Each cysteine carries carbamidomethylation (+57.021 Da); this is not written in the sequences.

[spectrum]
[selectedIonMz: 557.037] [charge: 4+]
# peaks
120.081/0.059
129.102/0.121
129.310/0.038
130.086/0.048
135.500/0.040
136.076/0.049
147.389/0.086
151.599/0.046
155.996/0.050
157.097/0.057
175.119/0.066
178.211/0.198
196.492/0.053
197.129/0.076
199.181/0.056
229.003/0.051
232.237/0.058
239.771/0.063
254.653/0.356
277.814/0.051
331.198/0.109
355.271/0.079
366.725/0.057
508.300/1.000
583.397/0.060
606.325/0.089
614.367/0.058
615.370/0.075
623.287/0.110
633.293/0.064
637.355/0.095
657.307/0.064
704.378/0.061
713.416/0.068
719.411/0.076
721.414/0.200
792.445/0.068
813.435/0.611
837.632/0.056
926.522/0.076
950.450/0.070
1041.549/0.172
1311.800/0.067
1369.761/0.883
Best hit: KLLLDDDIDM[Oxidation]TGSAGGVPVHR 90%
Modified residues: oxidation on M10; Formula: C94H157N27O33S; Monoisotopic mass: 2224.1158 Da; Explained intensity: 49%; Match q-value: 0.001; Source protein: Nuclear RNA export factor 1 (LOC113495664, A0A7E5VQ76); Organism: Trichoplusia ni; Cleavage: one end was not made by the enzyme; Residues whose order the peaks leave open: K1-L3, L4-D7, M10-S13, G15-V17, P18-H20
Annotation: {"y1": 175.119, "y4": 508.300, "y4(2+)": 254.653, "y7": 721.414, "y8": 792.445, "b3": 355.271, "b7": 813.435, "b8": 926.522, "b9": 1041.549, "internal GV-CO": 129.102, "internal GV": 157.097, "internal VP": 197.129}

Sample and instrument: The study covers Spodoptera frugiperda and Trichoplusia ni. The protein sample was treated with trypsin for digestion. Multiply charged fragments may be listed at their singly charged m/z, since the data were charge-deconvoluted.